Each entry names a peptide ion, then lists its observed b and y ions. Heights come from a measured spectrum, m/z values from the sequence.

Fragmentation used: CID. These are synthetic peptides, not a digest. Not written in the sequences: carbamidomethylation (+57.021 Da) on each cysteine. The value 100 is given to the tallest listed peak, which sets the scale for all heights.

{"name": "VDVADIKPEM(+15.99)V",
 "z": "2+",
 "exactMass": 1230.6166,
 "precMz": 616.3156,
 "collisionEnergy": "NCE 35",
 "peaks": [[215.103,12,"b2+"],[265.122,6,"y2+"],[310.160,1,"y5++"],[314.171,26,"b3+"],[366.702,3,"y6++"],[371.211,5,"b7++"],[385.208,22,"b4+"],[394.164,1,"y3+"],[484.258,1,"b9++"],[491.217,68,"y4+"],[500.235,41,"b5+"],[509.268,47,"y9++"],[557.776,70,"b10++"],[566.781,13,"y10++"],[619.312,1,"y5+"],[732.396,65,"y6+"],[741.414,25,"b7+"],[847.423,100,"y7+"],[918.460,80,"y8+"],[967.509,13,"b9+"],[1017.529,27,"y9+"],[1114.545,5,"b10+"],[1132.555,4,"y10+"]]}

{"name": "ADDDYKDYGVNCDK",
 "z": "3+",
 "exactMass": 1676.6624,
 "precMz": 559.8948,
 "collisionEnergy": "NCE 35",
 "peaks": [[187.071,11,"b2+"],[268.610,3,"y4++"],[302.098,6,"b3+"],[318.145,5,"y5++"],[346.655,5,"y6++"],[412.159,2,"b7++"],[417.125,6,"b4+"],[422.170,6,"y3+"],[428.187,5,"y7++"],[485.700,2,"y8++"],[493.691,21,"b8++"],[522.201,3,"b9++"],[536.213,62,"y4+"],[549.748,11,"y9++"],[571.735,6,"b10++"],[580.189,8,"b5+"],[631.280,17,"y10++"],[635.282,12,"y5+"],[688.793,14,"y11++"],[692.303,26,"y6+"],[708.284,2,"b6+"],[746.306,100,"y12++"],[766.286,5,"b13++"],[803.820,32,"y13++"],[823.310,5,"b7+"],[855.367,3,"y7+"],[970.393,2,"y8+"],[986.374,5,"b8+"],[1043.395,11,"b9+"]]}

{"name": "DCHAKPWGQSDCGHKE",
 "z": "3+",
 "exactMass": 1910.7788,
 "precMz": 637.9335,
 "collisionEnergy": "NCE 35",
 "peaks": [[242.584,1,"b4++"],[276.065,19,"b2+"],[306.632,3,"b5++"],[315.637,4,"y5++"],[355.158,3,"b6++"],[373.150,3,"y6++"],[413.124,14,"b3+"],[416.666,4,"y7++"],[448.198,6,"b7++"],[470.236,6,"y4+"],[476.708,6,"b8++"],[480.696,3,"y8++"],[484.161,18,"b4+"],[509.206,10,"y9++"],[540.738,24,"b9++"],[584.254,17,"b10++"],[602.246,21,"y10++"],[612.256,21,"b5+"],[630.266,22,"y5+"],[641.767,6,"b11++"],[650.772,31,"y11++"],[709.309,4,"b6+"],[714.820,31,"y12++"],[745.293,24,"y6+"],[750.338,54,"y13++"],[818.868,100,"y14++"],[832.325,21,"y7+"],[882.870,10,"b15++"],[895.388,4,"b7+"],[952.409,4,"b8+"],[960.384,4,"y8+"],[1017.405,10,"y9+"],[1080.468,3,"b9+"],[1282.527,1,"b11+"],[1300.537,4,"y11+"]]}

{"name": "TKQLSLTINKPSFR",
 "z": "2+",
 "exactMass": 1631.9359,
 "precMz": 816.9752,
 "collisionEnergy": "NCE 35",
 "peaks": [[322.187,2,"y2+"],[358.208,16,"b3+"],[409.219,6,"y3+"],[443.274,3,"b8++"],[471.293,17,"b4+"],[506.272,100,"y4+"],[538.317,1,"y9++"],[558.325,10,"b5+"],[581.833,4,"y10++"],[634.367,30,"y5+"],[638.375,9,"y11++"],[656.385,1,"b12++"],[671.409,29,"b6+"],[702.404,78,"y12++"],[729.919,2,"b13++"],[748.410,66,"y6+"],[766.451,13,"y13++"],[772.456,25,"b7+"],[861.494,43,"y7+"],[885.540,24,"b8+"],[962.542,88,"y8+"],[999.583,13,"b9+"],[1075.626,42,"y9+"],[1127.678,40,"b10+"],[1162.658,78,"y10+"],[1275.742,38,"y11+"],[1403.801,17,"y12+"],[1458.832,7,"b13+"]]}

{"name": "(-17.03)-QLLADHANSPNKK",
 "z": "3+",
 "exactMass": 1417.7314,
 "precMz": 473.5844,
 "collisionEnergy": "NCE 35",
 "peaks": [[225.123,2,"b2+"],[243.655,1,"y4++"],[287.171,1,"y5++"],[338.207,13,"b3+"],[379.711,3,"y7++"],[409.245,3,"b4+"],[448.241,24,"y8++"],[486.303,6,"y4+"],[505.754,41,"y9++"],[524.271,2,"b5+"],[541.273,100,"y10++"],[573.336,3,"y5+"],[597.815,19,"y11++"],[687.378,2,"y6+"],[758.416,2,"y7+"],[846.410,2,"b8+"]]}

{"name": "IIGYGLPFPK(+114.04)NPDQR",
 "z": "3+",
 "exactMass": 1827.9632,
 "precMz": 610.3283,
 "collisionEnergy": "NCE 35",
 "peaks": [[227.175,12,"b2+"],[284.197,2,"b3+"],[303.178,10,"y2+"],[447.260,3,"b4+"],[484.749,48,"y7++"],[504.282,4,"b5+"],[515.257,7,"y4+"],[558.283,1,"y8++"],[600.842,2,"b10++"],[617.366,3,"b6+"],[629.300,5,"y5+"],[657.864,3,"b11++"],[663.352,4,"y10++"],[691.862,23,"y11++"],[763.904,6,"b13++"],[773.394,10,"y12++"],[801.905,100,"y13++"],[858.447,11,"y14++"],[861.487,8,"b8+"],[968.491,5,"y7+"],[1212.612,1,"y9+"]]}

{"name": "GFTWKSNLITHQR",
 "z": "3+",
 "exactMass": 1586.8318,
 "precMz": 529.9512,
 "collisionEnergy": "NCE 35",
 "peaks": [[175.119,7,"y1+"],[205.097,4,"b2+"],[220.622,8,"y3++"],[271.146,13,"y4++"],[303.178,5,"y2+"],[306.145,4,"b3+"],[327.688,4,"y5++"],[384.230,3,"y6++"],[411.201,5,"b7++"],[440.236,16,"y3+"],[441.251,7,"y7++"],[467.743,7,"b8++"],[484.767,7,"y8++"],[492.224,5,"b4+"],[524.285,100,"b9++"],[541.284,57,"y4+"],[548.815,15,"y9++"],[574.809,4,"b10++"],[620.319,2,"b5+"],[641.854,28,"y10++"],[643.338,8,"b11++"],[654.368,11,"y5+"],[692.378,51,"y11++"],[707.351,4,"b6+"],[767.452,2,"y6+"],[821.394,5,"b7+"],[934.478,21,"b8+"],[1047.562,3,"b9+"]]}

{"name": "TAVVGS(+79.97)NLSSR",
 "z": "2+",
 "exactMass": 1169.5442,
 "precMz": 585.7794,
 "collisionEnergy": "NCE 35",
 "peaks": [[173.092,4,"b2+"],[175.119,11,"y1+"],[262.151,9,"y2+"],[272.160,39,"b3+"],[288.659,6,"y5++"],[371.229,22,"b4+"],[372.158,3,"y6++"],[400.669,6,"y7++"],[428.250,9,"b5+"],[450.203,17,"y8++"],[462.267,2,"y4+"],[499.737,60,"y9++"],[576.310,100,"y5+"],[743.308,14,"y6+"],[800.330,84,"y7+"],[822.376,2,"b8+"],[899.398,42,"y8+"],[909.408,5,"b9+"],[998.467,9,"y9+"]]}

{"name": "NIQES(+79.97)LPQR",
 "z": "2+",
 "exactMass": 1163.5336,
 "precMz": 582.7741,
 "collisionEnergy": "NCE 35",
 "peaks": [[175.119,5,"y1+"],[228.134,20,"b2+"],[257.161,1,"y4++"],[303.178,3,"y2+"],[356.193,17,"b3+"],[400.230,100,"y3+"],[469.211,74,"y7++"],[485.235,39,"b4+"],[513.314,19,"y4+"],[525.753,37,"y8++"],[652.234,2,"b5+"],[680.313,19,"y5+"],[765.318,10,"b6+"],[809.355,22,"y6+"],[862.371,1,"b7+"],[937.414,27,"y7+"],[990.429,3,"b8+"],[1050.498,2,"y8+"]]}

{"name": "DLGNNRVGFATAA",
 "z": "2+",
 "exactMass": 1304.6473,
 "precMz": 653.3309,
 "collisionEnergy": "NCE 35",
 "peaks": [[229.118,3,"b2+"],[262.140,10,"y3+"],[333.177,9,"y4+"],[400.183,3,"b4+"],[480.245,7,"y5+"],[487.246,1,"b9++"],[514.226,10,"b5+"],[522.765,13,"b10++"],[537.267,19,"y6+"],[539.275,28,"y11++"],[573.289,100,"b11++"],[595.817,4,"y12++"],[608.807,82,"b12++"],[636.335,25,"y7+"],[670.327,24,"b6+"],[769.395,54,"b7+"],[792.436,6,"y8+"],[826.417,16,"b8+"],[906.479,7,"y9+"],[973.485,41,"b9+"],[1020.522,3,"y10+"],[1044.522,46,"b10+"],[1077.544,7,"y11+"],[1145.570,13,"b11+"]]}